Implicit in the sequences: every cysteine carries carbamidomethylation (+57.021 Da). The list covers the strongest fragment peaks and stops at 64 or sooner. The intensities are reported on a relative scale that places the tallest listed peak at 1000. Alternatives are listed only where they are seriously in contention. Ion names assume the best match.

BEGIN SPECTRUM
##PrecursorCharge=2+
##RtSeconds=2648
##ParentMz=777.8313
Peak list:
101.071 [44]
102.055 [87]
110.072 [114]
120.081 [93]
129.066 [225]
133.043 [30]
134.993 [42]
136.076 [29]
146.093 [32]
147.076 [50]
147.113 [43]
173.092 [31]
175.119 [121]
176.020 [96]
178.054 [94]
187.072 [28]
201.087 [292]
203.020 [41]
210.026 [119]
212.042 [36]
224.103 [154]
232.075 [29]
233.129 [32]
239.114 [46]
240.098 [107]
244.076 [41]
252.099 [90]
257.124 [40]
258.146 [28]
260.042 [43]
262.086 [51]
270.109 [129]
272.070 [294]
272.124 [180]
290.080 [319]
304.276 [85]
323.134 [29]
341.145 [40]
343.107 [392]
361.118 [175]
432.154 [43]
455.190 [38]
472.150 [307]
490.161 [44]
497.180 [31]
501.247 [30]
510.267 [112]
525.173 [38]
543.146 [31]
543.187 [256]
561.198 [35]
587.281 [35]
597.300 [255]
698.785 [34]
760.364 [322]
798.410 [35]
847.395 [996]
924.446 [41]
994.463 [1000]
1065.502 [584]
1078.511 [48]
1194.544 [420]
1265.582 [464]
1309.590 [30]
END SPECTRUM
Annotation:
175.12,y1
510.27,y4
597.30,y5
760.36,y6
847.40,y7
994.46,y8
1065.50,y9
1194.54,y10
1265.58,y11
290.08,b2
361.12,b3
490.16,b4
561.20,b5
272.07,b2-H2O
343.11,b3-H2O
472.15,b4-H2O
543.19,b5-H2O
102.06,a1
262.09,a2
173.09,internal AE-CO
201.09,internal AE
232.08,internal CA
272.12,internal AEA
432.15,internal CAEA
120.08,F immonium
133.04,C(cam) immonium
136.08,Y immonium
Interpretation: ECAEAFSYSSTFR, probability 0.99
Modified residues: only the fixed ones; Bond coverage: 9 of 12; From protein: Zinc finger protein 555 (ZNF555, Q8NEP9); Location: 288-300; Species: Homo sapiens; Measured neutral mass: 1553.648 Da

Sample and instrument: Sampled organism(s): Homo sapiens. Recorded for this sample: strain: U2OS; material: cells; method: Q Exactive HF; fraction: F2. Digestion protease: trypsin. The method of fragmentation was HCD.